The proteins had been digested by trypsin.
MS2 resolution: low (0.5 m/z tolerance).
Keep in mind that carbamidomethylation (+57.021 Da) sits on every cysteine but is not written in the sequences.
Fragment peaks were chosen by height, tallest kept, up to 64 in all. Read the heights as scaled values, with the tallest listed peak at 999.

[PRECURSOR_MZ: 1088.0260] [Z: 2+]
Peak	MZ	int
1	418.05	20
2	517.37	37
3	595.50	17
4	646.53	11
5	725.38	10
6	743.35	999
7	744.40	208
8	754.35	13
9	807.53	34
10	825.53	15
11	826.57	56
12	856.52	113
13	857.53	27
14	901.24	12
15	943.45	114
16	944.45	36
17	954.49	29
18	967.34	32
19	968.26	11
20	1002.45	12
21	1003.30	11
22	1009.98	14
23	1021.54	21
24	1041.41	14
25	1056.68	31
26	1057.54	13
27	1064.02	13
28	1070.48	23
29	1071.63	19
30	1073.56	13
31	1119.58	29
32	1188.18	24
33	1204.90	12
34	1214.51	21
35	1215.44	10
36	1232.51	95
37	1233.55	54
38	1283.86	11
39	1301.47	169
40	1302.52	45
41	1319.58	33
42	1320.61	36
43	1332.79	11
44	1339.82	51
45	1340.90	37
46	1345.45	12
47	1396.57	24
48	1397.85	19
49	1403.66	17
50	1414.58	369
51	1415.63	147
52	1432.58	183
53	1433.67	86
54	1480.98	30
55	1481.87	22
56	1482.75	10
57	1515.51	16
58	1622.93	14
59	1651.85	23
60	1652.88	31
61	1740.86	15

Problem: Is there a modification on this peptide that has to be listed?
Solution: Yes, this peptide carries dioxidation on W9.

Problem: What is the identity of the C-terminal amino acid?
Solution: The residue is arginine (R).

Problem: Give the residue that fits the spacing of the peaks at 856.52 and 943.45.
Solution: The spacing of 86.93 matches serine (S), whose residue mass is 87.03.

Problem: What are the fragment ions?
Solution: 517.37 -> y(5), 743.35 -> y(7), 856.52 -> y(8), 943.45 -> y(9), 1056.68 -> y(10), 1119.58 -> b(9), 1232.51 -> b(10), 1319.58 -> b(11), 1432.58 -> b(12), 1214.51 -> b(10)-H2O, 1301.47 -> b(11)-H2O, 1414.58 -> b(12)-H2O, 857.53 -> y(8) iso1, 944.45 -> y(9) iso1, 1057.54 -> y(10) iso1, 1215.44 -> b(10)-H2O iso1, 1233.55 -> b(10) iso1, 1302.52 -> b(11)-H2O iso1, 1415.63 -> b(12)-H2O iso1, 1433.67 -> b(12) iso1

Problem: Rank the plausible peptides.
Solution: LAEVTEEEW(+31.99)LSIPEVGDAR
Confidence: 90%